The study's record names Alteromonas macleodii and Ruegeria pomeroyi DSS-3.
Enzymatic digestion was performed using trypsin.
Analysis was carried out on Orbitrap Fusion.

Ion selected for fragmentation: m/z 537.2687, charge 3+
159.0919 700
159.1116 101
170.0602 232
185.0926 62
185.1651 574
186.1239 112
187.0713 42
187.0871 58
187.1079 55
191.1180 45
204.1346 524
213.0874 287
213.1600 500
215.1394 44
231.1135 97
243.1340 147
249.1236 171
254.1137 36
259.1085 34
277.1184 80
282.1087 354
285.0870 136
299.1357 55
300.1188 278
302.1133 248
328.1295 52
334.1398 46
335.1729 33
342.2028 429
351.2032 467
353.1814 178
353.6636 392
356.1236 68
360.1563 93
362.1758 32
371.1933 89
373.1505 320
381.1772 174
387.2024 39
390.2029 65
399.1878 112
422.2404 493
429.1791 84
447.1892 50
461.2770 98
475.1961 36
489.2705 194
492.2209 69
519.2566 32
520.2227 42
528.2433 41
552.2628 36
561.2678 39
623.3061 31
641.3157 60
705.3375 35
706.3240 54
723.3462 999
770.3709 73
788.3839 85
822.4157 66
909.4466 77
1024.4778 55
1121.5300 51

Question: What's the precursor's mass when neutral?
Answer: 1608.784 Da. Working: subtract the proton mass 1.00728 from the m/z, then multiply by 3.

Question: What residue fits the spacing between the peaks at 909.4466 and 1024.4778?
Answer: The spacing of 115.0312 matches aspartate (D), whose residue mass is 115.0269.

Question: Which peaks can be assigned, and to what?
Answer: 204.1346: y2 +GK; 351.2032: y3 +F; 422.2404: y4 +A; 723.3462: y6 +WD; 362.1758: y6^2; 822.4157: y7 +V; 909.4466: y8 +S; 1024.4778: y9 +D; 1121.5300: y10 +P; 561.2678: y10^2; 213.1600: b2 +VL; 342.2028: b3 +E; 489.2705: b4 +F; 788.3839: b7 +PDS; 186.1239: y2-H2O; 187.1079: y2-NH3; 519.2566: y5-H2O; 705.3375: y6-H2O; 706.3240: y6-NH3; 353.6636: y6-NH3^2; 552.2628: y10-H2O^2; 770.3709: b7-H2O; 185.1651: a2; 461.2770: a4; 185.0926: internal PD-CO; 187.0713: internal DA; 213.0874: internal PD; 215.1394: internal LE-CO; 243.1340: internal LE; 249.1236: internal EF-CO; 259.1085: internal EF-H2O; 277.1184: internal EF; 282.1087: internal PDS-H2O; 300.1188: internal PDS; 302.1133: internal WD; 334.1398: internal DAF; 360.1563: internal FPD; 373.1505: internal WDA; 390.2029: internal LEF; 399.1878: internal PDSV; 447.1892: internal FPDS; 520.2227: internal WDAF; 159.0919: immonium W

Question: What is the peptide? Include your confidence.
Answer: VLEFPDSVWDAFGK [99%]

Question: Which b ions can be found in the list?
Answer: b2, b3, b4 and b7.